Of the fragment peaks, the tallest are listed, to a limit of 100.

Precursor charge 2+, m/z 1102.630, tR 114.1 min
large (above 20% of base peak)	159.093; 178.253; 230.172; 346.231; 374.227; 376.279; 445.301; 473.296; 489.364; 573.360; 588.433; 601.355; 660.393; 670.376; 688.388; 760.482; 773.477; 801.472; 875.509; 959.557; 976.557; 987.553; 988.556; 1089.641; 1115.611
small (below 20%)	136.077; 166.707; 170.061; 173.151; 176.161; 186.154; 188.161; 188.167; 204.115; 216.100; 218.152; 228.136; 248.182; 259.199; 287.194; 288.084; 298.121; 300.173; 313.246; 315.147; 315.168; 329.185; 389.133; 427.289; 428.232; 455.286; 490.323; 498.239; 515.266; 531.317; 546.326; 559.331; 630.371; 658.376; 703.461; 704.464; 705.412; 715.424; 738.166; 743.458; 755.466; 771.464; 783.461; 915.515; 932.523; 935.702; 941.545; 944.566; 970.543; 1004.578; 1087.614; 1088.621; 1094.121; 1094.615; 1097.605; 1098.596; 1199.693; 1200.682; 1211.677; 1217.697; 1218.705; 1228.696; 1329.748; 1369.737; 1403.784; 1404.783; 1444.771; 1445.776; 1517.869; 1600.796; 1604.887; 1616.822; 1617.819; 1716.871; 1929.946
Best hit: [TMT6plex]-GSVQSLWQLTDGDVLK[TMT6plex] [99%]
Modified residues: a TMT 6/10/11-plex tag on the N-terminus and a TMT 6/10/11-plex tag on K16 | Theoretical neutral mass: 2203.2254 Da | Intensity explained: 83% | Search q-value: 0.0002 | Source protein: Carboxyl-terminal protease (Dhaf_4427, B8FVN0) | Location: 319-334 | Protein's organism: Desulfitobacterium hafniense | Neutral mass: 2203.245 Da
Annotated peaks:
mz,ion
159.093,imm W
216.100,QS internal
228.136,VQ internal
230.172,tag ion
259.199,a1
287.194,b1
288.084,DGD internal
300.173,LW internal
315.147,WQ internal
315.168,SVQ internal
329.185,QSL internal
346.231,a2
374.227,b2
376.279,y1
389.133,TDGD internal
428.232,LWQ internal
445.301,a3
455.286,b3-H2O
473.296,b3
489.364,y2
515.266,QSLW internal
573.360,a4
588.433,y3
601.355,b4
660.393,a5
670.376,b5-H2O
688.388,b5
703.461,y4
743.458,y5-NH3
760.482,y5
773.477,a6
783.461,b6-H2O
801.472,b6
875.509,y6
959.557,a7
976.557,y7
987.553,b7
988.556,b7 isotope
1087.614,a8
1089.641,y8
1094.121,precursor-NH3²⁺
1094.615,precursor-NH3²⁺ isotope
1097.605,b8-H2O
1098.596,b8-NH3
1115.611,b8
1199.693,y9-H2O
1200.682,y9-NH3
1211.677,b9-NH3
1217.697,y9
1228.696,b9
1329.748,b10
1403.784,y10
1444.771,b11
1445.776,b11 isotope
1616.822,b13

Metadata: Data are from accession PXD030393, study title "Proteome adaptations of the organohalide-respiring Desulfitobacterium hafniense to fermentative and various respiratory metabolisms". Sample from Desulfitobacterium hafniense DCB-2. Proteins were cut into peptides with trypsin. Tandem mass spectra were obtained on Orbitrap Fusion Lumos by means of HCD fragmentation.